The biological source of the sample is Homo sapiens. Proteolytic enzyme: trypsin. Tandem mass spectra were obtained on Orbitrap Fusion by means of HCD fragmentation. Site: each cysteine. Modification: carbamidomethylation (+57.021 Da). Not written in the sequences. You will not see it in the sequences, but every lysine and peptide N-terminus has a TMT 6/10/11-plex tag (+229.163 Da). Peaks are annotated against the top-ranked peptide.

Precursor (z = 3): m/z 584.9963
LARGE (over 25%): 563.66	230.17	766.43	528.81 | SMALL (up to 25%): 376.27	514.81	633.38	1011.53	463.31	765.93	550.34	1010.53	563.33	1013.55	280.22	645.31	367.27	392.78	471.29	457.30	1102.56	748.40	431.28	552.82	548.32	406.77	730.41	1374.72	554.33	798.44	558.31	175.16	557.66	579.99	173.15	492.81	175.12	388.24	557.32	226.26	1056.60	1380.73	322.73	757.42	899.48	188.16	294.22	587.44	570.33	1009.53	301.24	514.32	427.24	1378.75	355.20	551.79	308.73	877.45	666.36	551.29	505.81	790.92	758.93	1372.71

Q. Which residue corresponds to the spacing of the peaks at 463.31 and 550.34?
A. Peak-to-peak difference 87.03; matches serine (S), residue mass 87.03.

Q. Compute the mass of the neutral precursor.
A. 1751.967 Da. Working: subtract the proton mass 1.00728 from the m/z, then multiply by 3.

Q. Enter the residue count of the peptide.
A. Length: 10 residues.

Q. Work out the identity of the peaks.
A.
mz,ion
376.27,y1+ +K
463.31,y2+ +S
550.34,y3+ +S
294.22,b1++ +K
322.73,b2++ +G
406.77,b4++ +PA
471.29,b5++ +E
528.81,b6++ +D
633.38,y4-CH4SO+
748.40,y5-CH4SO+
1102.56,y9-CH4SO+
563.66,parent-CH4SO+++
230.17,cleaved tag

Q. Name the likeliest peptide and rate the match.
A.
#1 KGPAEDM(ox)SSK (99%)

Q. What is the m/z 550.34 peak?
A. What appears at m/z 550.34 is y3+, namely the last 3 residues (SSK), charge 1+.

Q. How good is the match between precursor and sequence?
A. The calculated m/z equals 584.9972; accordingly, the error equals -1.5 ppm.

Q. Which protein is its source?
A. Cytoskeleton-associated protein 5 (CKAP5, Q14008), residues 1454 to 1463.

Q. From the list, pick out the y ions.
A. y1, y2 and y3.